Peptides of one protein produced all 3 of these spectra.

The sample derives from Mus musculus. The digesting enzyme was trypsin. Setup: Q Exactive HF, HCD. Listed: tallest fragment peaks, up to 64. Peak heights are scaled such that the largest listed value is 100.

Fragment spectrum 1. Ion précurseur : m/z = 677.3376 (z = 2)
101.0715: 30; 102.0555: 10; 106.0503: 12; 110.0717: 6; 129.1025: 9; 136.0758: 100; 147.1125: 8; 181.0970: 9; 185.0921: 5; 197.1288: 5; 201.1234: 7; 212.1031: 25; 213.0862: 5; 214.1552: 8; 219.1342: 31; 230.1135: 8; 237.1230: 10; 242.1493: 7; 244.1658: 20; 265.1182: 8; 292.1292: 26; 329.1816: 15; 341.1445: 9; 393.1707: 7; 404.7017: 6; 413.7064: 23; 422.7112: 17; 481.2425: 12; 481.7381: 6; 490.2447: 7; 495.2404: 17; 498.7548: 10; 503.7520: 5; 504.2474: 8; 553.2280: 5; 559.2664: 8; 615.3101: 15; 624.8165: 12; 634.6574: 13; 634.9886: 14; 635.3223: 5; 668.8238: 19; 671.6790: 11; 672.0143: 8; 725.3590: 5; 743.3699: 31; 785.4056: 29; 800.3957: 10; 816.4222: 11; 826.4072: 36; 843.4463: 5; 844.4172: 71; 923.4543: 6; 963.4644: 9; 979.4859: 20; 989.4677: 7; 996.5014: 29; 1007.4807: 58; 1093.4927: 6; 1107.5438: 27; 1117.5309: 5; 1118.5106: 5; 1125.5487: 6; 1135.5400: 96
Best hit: ERISEQTYQLS (confidence 0.99)
Interpreted peaks:
101.0715: 30 imm. Q; 102.0555: 10 a1; 106.0503: 12 y1; 110.0717: 6 ?; 129.1025: 9 ?; 136.0758: 100 imm. Y; 147.1125: 8 ?; 181.0970: 9 ?; 185.0921: 5 ?; 197.1288: 5 ?; 201.1234: 7 y2-H2O; 212.1031: 25 int QT-H2O; 213.0862: 5 ?; 214.1552: 8 int QL-CO; 219.1342: 31 y2; 230.1135: 8 int QT; 237.1230: 10 int TY-CO; 242.1493: 7 int QL; 244.1658: 20 ?; 265.1182: 8 int TY; 292.1292: 26 int YQ; 329.1816: 15 y3-H2O; 341.1445: 9 ?; 393.1707: 7 ?; 404.7017: 6 ?; 413.7064: 23 b7-H2O 2+; 422.7112: 17 b7 2+; 481.2425: 12 ?; 481.7381: 6 ?; 490.2447: 7 ?; 495.2404: 17 b8-H2O 2+; 498.7548: 10 ?; 503.7520: 5 ?; 504.2474: 8 b8 2+; 553.2280: 5 ?; 559.2664: 8 b9-H2O 2+; 615.3101: 15 b5; 624.8165: 12 b10 2+; 634.6574: 13 ?; 634.9886: 14 ?; 635.3223: 5 ?; 668.8238: 19 prec-NH3 2+; 671.6790: 11 ?; 672.0143: 8 ?; 725.3590: 5 b6-H2O; 743.3699: 31 b6; 785.4056: 29 ?; 800.3957: 10 ?; 816.4222: 11 a7; 826.4072: 36 b7-H2O; 843.4463: 5 ?; 844.4172: 71 b7; 923.4543: 6 ?; 963.4644: 9 ?; 979.4859: 20 a8; 989.4677: 7 b8-H2O; 996.5014: 29 ?; 1007.4807: 58 b8; 1093.4927: 6 ?; 1107.5438: 27 a9; 1117.5309: 5 b9-H2O; 1118.5106: 5 b9-NH3; 1125.5487: 6 ?; 1135.5400: 96 b9

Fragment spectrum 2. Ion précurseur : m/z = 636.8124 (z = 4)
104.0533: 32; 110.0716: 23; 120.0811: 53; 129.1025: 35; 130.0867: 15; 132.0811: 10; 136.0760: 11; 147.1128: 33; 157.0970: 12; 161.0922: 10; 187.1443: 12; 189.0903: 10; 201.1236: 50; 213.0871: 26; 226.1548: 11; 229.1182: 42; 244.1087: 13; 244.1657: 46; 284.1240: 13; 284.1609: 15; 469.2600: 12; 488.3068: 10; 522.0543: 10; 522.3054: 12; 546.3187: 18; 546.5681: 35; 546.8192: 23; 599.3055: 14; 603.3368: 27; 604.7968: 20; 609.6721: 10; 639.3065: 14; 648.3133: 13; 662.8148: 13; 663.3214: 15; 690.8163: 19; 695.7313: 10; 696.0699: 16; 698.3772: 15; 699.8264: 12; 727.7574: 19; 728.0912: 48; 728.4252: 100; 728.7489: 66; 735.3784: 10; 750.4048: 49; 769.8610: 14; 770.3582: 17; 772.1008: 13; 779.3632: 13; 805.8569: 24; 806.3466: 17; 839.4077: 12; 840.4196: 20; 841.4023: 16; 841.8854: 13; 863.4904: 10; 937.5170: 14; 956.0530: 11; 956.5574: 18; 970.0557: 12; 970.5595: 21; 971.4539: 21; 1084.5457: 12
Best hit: YRAAHVFFTDSCPDALFN[Deamidated]ELVK (confidence 0.98)
Interpreted peaks:
104.0533: 32 ?; 110.0716: 23 imm. H; 120.0811: 53 imm. F; 129.1025: 35 y1-H2O; 130.0867: 15 y1-NH3; 132.0811: 10 ?; 136.0760: 11 imm. Y; 147.1128: 33 y1; 157.0970: 12 ?; 161.0922: 10 ?; 187.1443: 12 ?; 189.0903: 10 ?; 201.1236: 50 ?; 213.0871: 26 ?; 226.1548: 11 ?; 229.1182: 42 ?; 244.1087: 13 ?; 244.1657: 46 ?; 284.1240: 13 int PDA; 284.1609: 15 ?; 469.2600: 12 ?; 488.3068: 10 y4; 522.0543: 10 ?; 522.3054: 12 ?; 546.3187: 18 ?; 546.5681: 35 ?; 546.8192: 23 ?; 599.3055: 14 b5; 603.3368: 27 y5; 604.7968: 20 b10 2+; 609.6721: 10 ?; 639.3065: 14 b11-H2O 2+; 648.3133: 13 b11 2+; 662.8148: 13 ?; 663.3214: 15 ?; 690.8163: 19 b12-H2O 2+; 695.7313: 10 ?; 696.0699: 16 ?; 698.3772: 15 b6; 699.8264: 12 ?; 727.7574: 19 ?; 728.0912: 48 ?; 728.4252: 100 ?; 728.7489: 66 ?; 735.3784: 10 ?; 750.4048: 49 y6; 769.8610: 14 ?; 770.3582: 17 ?; 772.1008: 13 ?; 779.3632: 13 ?; 805.8569: 24 b14 2+; 806.3466: 17 ?; 839.4077: 12 ?; 840.4196: 20 ?; 841.4023: 16 y15-H2O 2+; 841.8854: 13 y15-NH3 2+; 863.4904: 10 y7; 937.5170: 14 ?; 956.0530: 11 ?; 956.5574: 18 ?; 970.0557: 12 ?; 970.5595: 21 ?; 971.4539: 21 b17 2+; 1084.5457: 12 ?

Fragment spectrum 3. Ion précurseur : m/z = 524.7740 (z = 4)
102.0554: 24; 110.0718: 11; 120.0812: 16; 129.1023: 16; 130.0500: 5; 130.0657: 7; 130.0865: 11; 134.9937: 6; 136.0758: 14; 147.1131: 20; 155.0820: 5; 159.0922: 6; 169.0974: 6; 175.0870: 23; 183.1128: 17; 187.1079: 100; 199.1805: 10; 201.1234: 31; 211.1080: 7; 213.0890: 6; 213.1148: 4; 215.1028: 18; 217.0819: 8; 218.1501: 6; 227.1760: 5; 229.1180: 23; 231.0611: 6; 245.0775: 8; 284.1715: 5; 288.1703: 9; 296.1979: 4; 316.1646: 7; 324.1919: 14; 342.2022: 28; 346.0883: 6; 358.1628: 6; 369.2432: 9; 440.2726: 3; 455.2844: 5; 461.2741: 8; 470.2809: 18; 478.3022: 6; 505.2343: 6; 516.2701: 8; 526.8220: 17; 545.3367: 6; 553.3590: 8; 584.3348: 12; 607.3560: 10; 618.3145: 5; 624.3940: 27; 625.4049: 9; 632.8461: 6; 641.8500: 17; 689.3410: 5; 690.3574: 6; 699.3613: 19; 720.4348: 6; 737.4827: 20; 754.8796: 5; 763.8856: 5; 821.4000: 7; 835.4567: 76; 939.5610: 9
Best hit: EVLLDEDDDLW[Oxidation]IALRHK (confidence 0.90)
Interpreted peaks:
102.0554: 24 a1; 110.0718: 11 imm. H; 120.0812: 16 ?; 129.1023: 16 y1-H2O; 130.0500: 5 ?; 130.0657: 7 ?; 130.0865: 11 y1-NH3; 134.9937: 6 ?; 136.0758: 14 ?; 147.1131: 20 y1; 155.0820: 5 ?; 159.0922: 6 imm. W; 169.0974: 6 ?; 175.0870: 23 ?; 183.1128: 17 ?; 187.1079: 100 ?; 199.1805: 10 int LL-CO; 201.1234: 31 a2; 211.1080: 7 b2-H2O; 213.0890: 6 ?; 213.1148: 4 ?; 215.1028: 18 ?; 217.0819: 8 int DE-CO; 218.1501: 6 ?; 227.1760: 5 int LL; 229.1180: 23 b2; 231.0611: 6 int DD; 245.0775: 8 int DE; 284.1715: 5 y2; 288.1703: 9 int LW[Oxidation]-CO; 296.1979: 4 ?; 316.1646: 7 int LW[Oxidation]; 324.1919: 14 b3-H2O; 342.2022: 28 b3; 346.0883: 6 int DDD; 358.1628: 6 int LDE; 369.2432: 9 y6 2+; 440.2726: 3 y3; 455.2844: 5 b4; 461.2741: 8 ?; 470.2809: 18 y7 2+; 478.3022: 6 ?; 505.2343: 6 ?; 516.2701: 8 ?; 526.8220: 17 y8 2+; 545.3367: 6 ?; 553.3590: 8 y4; 584.3348: 12 y9 2+; 607.3560: 10 ?; 618.3145: 5 ?; 624.3940: 27 y5; 625.4049: 9 ?; 632.8461: 6 y10-H2O 2+; 641.8500: 17 y10 2+; 689.3410: 5 ?; 690.3574: 6 y11-H2O 2+; 699.3613: 19 b6; 720.4348: 6 ?; 737.4827: 20 y6; 754.8796: 5 y12-H2O 2+; 763.8856: 5 y12 2+; 821.4000: 7 y13 2+; 835.4567: 76 ?; 939.5610: 9 y7

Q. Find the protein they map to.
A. Syntaxin-binding protein 1 (Stxbp1, O08599).

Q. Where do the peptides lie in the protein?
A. YRAAHVFFTDSCPDALFNELVK (99-120), EVLLDEDDDLWIALRHK (278-294), ERISEQTYQLS (466-476).

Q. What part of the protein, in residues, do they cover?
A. 50 of 594 residues covered (8%).